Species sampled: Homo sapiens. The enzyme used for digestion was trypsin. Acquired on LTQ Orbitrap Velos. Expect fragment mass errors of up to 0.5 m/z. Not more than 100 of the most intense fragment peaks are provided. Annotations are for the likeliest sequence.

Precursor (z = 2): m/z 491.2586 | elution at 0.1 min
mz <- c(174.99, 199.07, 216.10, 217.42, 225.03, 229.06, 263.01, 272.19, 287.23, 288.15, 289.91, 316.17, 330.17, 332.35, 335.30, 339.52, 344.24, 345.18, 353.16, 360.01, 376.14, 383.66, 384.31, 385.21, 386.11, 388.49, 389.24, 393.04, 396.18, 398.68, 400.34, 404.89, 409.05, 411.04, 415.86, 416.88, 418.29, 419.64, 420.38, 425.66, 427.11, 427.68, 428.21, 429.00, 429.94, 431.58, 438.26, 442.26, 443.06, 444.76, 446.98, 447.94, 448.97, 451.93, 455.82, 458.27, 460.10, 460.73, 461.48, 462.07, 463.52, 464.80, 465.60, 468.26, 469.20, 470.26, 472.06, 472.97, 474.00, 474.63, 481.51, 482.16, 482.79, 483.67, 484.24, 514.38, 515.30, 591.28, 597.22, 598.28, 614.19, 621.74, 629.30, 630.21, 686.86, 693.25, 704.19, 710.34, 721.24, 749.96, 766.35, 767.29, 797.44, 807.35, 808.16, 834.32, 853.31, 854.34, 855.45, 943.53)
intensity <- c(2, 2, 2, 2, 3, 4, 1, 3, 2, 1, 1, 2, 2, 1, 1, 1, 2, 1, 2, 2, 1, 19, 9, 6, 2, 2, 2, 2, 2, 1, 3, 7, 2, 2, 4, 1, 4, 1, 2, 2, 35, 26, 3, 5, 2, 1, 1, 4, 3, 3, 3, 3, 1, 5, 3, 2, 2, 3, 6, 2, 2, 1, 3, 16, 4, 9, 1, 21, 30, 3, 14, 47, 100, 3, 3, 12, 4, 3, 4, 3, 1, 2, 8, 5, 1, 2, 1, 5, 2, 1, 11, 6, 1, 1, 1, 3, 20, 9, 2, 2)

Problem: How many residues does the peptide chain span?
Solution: 8 residues long.

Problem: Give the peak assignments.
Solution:
y2+: 272.19
y3+: 385.21
y4+: 514.38
y5+: 629.30
y6+: 766.35
y6++: 383.66
y7+: 853.31
y7++: 427.11
b2+: 216.10
b4+: 468.26
b5+: 597.22
b6+: 710.34
precursor-H2O++: 482.16
y3+ isotope: 386.11
b4+ isotope: 469.20
y4+ isotope: 515.30
y6+ isotope: 767.29
y7+ isotope: 854.34

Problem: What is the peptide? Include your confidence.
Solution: KSHDELPR
Conf.: 99%

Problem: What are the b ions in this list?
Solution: b2, b4, b5 and b6.

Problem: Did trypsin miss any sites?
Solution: 1 (after K1).